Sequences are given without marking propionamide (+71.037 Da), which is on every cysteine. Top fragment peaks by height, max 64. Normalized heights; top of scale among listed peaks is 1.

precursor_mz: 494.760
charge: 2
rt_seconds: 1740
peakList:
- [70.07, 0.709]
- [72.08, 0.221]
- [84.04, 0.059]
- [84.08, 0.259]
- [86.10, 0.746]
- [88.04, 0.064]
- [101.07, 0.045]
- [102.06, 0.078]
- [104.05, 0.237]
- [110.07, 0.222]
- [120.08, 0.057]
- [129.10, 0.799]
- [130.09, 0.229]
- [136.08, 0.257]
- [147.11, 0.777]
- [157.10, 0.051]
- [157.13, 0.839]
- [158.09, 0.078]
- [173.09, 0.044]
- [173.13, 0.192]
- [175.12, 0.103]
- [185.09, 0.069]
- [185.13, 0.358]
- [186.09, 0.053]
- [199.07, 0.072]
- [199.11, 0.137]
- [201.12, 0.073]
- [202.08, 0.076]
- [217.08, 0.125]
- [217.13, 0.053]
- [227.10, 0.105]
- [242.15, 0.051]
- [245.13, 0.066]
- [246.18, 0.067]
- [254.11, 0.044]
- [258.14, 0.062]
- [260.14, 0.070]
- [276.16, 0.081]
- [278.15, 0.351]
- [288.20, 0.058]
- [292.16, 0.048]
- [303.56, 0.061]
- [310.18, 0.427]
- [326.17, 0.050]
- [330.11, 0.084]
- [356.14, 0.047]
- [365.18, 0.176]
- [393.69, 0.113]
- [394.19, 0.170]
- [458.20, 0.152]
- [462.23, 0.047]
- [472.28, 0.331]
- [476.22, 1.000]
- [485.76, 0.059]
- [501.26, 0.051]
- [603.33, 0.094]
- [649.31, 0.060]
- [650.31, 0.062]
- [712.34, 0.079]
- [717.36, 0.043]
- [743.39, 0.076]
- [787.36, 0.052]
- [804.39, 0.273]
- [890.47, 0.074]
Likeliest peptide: ALSNMPVEK [near certain]
Mods: none | Elemental formula: C42H73N11O14S | Intensity explained: 60% | Bonds covered: 6 of 8 | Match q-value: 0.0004 | From protein: Glutamyl aminopeptidase (ENPEP, Q32LQ0) | Residues: 257-265 | Taxon: Bos taurus | Stretches of unproven order: A1-L2, P6-V7
Identified fragments: {"y1": 147.11, "y2": 276.16, "y4": 472.28, "y5": 603.33, "y6": 717.36, "y7": 804.39, "b2": 185.13, "y1-18": 129.10, "y1-17": 130.09, "y2-18": 258.14, "y7-17": 787.36, "y7-18(2+)": 393.69, "y7-17(2+)": 394.19, "a2": 157.13, "precursor-18(2+)": 485.76, "internal-LS-28": 173.13, "internal-LS": 201.12, "internal-SN": 202.08, "internal-PVE": 326.17, "P immonium": 70.07, "V immonium": 72.08, "E-18 immonium": 84.04, "K-17 immonium": 84.08, "L/I immonium": 86.10, "E immonium": 102.06, "M immonium": 104.05}

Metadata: The sample was obtained from Bos taurus. Recorded for this sample: strain: German Holstein; material: kidney cortex and medulla; medium: total mixed ration, 15% crude protein. Proteins were cut into peptides with trypsin. Data acquired on Q Exactive HF.